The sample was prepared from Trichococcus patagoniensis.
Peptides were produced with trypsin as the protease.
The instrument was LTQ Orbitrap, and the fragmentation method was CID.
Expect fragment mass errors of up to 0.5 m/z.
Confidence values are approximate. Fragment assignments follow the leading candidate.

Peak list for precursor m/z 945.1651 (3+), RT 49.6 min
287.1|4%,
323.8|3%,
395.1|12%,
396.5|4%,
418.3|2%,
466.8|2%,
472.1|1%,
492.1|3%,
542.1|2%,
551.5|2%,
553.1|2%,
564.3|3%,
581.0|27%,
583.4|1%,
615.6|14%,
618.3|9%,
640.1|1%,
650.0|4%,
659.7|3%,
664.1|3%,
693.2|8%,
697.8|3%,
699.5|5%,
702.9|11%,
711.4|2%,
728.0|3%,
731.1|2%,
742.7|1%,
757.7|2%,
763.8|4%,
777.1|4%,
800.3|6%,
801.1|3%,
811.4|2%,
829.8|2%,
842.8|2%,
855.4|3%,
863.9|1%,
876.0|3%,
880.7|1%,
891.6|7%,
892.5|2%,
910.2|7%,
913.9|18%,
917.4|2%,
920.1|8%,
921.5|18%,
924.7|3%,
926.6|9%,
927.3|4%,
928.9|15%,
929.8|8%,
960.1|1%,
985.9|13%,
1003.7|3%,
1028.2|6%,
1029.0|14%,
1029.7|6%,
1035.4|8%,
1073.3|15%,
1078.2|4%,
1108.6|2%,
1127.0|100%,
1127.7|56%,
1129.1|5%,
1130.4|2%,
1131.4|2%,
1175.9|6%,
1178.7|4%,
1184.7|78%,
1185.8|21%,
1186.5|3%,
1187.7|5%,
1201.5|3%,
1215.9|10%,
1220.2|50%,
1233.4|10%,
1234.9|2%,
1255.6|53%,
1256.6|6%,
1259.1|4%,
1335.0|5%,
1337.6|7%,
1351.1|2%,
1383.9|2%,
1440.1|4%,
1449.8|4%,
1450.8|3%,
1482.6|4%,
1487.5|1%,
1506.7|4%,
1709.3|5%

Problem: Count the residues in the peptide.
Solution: Peptide length = 27 residues.

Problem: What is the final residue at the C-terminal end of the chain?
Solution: Lysine, symbol K.

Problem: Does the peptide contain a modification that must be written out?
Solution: Yes. Present: carbamidomethylation on C1.

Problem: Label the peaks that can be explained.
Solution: {"y6": 618.3, "y17++": 855.4, "y18++ +F": 928.9, "y20++ +SI": 1029.0, "y22++ +PV": 1127.0, "y23++ +D": 1184.7, "y24++ +A": 1220.2, "y25++ +A": 1255.6, "b3 +C[Carbamidomethyl]YA": 395.1, "b5 +AD": 581.0, "b21++": 1108.6, "y9-NH3": 926.6, "y19++ or b19-H2O++": 985.9}

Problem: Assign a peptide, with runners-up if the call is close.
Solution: C[Carbamidomethyl]YAADPVSIFGGIVVANRPLDVATAEK (confidence 99%)

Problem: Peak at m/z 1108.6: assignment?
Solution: The peak at m/z 1108.6 is the ion b21++, which here means the first 21 residues (CYAADPVSIFGGIVVANRPLD), charge 2+.

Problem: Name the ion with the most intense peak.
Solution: The peak at m/z 1127.0 is the ion y22++, which here means the last 22 residues (PVSIFGGIVVANRPLDVATAEK), charge 2+.